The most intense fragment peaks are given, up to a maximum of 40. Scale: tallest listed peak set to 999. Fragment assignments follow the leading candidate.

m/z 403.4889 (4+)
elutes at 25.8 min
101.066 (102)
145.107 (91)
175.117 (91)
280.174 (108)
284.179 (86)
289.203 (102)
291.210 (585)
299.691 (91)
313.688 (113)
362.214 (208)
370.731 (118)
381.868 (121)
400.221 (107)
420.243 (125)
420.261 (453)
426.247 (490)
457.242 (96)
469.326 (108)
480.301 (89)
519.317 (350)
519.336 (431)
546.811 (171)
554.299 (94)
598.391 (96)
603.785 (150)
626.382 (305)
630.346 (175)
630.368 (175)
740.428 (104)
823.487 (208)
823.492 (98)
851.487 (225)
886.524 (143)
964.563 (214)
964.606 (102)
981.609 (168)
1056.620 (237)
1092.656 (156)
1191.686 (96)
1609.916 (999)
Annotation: 291.21 = y1 | 426.25 = b6²⁺ | 420.26 = y2 | 519.32 = y3 | 626.38 = b4 | 851.49 = b6 | 964.56 = b7 | 823.49 = a6 | 362.21 = b5²⁺ | 630.37 = y4-NH3 | 546.81 = b8²⁺ | 313.69 = b4²⁺ | 469.33 = a3 | 1191.69 = b9 | 145.11 = cleaved tag | 480.30 = b3-NH3
Possible sequences:
  [+144.1021]-RPVEPQLQVEK[+144.1021] [99%]
Mods: an iTRAQ 4-plex tag on the N-terminus and an iTRAQ 4-plex tag on K11
Chemical formula: C66[13C]6H123N19[15N]2O20
Precursor error: -8.1 ppm
Share of listed intensity explained: 49%
Bonds covered: 7 of 10

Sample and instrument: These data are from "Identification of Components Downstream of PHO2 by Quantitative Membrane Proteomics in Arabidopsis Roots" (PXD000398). organism=Arabidopsis thaliana. Recorded for this sample: material: root; fraction: SCX fraction 48. The proteins were cleaved with trypsin. Recorded on TripleTOF 5600.